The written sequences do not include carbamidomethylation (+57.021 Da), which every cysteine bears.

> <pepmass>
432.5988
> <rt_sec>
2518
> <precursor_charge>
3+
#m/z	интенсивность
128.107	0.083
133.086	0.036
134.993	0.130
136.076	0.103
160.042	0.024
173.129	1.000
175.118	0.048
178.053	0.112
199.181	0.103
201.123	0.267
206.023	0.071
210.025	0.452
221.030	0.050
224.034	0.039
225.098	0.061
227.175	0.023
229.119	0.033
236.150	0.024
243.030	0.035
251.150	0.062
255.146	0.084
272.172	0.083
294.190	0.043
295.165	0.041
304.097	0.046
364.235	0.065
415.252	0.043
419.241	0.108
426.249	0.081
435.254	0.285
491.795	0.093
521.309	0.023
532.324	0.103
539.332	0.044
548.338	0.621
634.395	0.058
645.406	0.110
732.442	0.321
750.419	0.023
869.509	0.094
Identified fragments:
a2: 173.129
y1: 175.118
int(IL-CO): 199.181
b2: 201.123
int(HS): 225.098
int(IL): 227.175
int(IH): 251.150
y2-NH3: 255.146
y2: 272.172
int(LIH): 364.235
y3: 419.241
y7-H2O^2+: 426.249
y7^2+: 435.254
y8^2+: 491.795
y4: 532.324
y9-H2O^2+: 539.332
y9^2+: 548.338
y5: 645.406
y6: 732.442
Top candidate: SILIHSLLFPR
How sure: very strong
Mods: none | Elemental formula: C62H102N16O14 | Theoretical neutral mass: 1294.7761 Da | Precursor mass error: -1.2 ppm | Matched intensity: 70% | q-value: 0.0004 | Species: Dictyostelium discoideum | Observed mass: 1294.775 Da

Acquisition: Taxon: Dictyostelium discoideum. Conditions of this sample: strain: AX3; genotype: wild type; treatment: immunoprecipitation with anti-O-Ser-fucose antibody; extract: anti-FOS immunoprecipitate. The protease used was trypsin. Fragment spectra were generated by HCD and measured on Q Exactive Plus.